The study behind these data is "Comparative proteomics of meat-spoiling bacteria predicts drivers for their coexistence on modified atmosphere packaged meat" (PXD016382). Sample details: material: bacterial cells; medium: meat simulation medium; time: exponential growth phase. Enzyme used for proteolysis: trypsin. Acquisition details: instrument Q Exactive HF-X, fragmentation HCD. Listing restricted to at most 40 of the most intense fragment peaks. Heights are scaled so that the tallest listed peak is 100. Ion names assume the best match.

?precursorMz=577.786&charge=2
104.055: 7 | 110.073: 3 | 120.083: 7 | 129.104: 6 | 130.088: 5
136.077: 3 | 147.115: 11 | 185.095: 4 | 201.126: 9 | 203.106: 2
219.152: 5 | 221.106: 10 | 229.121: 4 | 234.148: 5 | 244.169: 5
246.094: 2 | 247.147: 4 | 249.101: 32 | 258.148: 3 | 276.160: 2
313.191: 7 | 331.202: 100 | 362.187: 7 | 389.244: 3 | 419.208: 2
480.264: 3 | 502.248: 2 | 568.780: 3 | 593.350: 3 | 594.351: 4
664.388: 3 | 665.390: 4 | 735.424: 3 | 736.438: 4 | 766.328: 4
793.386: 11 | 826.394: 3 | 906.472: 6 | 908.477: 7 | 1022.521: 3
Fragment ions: 147.115 -> y1 +K, 276.160 -> y2 +E, 389.244 -> y3 +L, 793.386 -> y7, 906.472 -> y8 +L, 249.101 -> b2 +[Gln->pyro-Glu]-QH, 362.187 -> b3 +L, 419.208 -> b4 +G, 766.328 -> b7 +TMD, 129.104 -> y1-H2O, 130.088 -> y1-NH3, 258.148 -> y2-H2O, 502.248 -> b5-H2O, 221.106 -> a2, 568.780 -> p-H2O(2+), 104.055 -> immonium M, 110.073 -> immonium H
Hits:
1. [Gln->pyro-Glu]-QHLGTMDLEK [99%]
Modified residues: cyclisation to pyroglutamate on the N-terminus; Explained intensity: 38%; Protein: PTS glucose transporter subunit IIA (C122C_1135, A0A9Q3SYD2); Organism: Leuconostoc gasicomitatum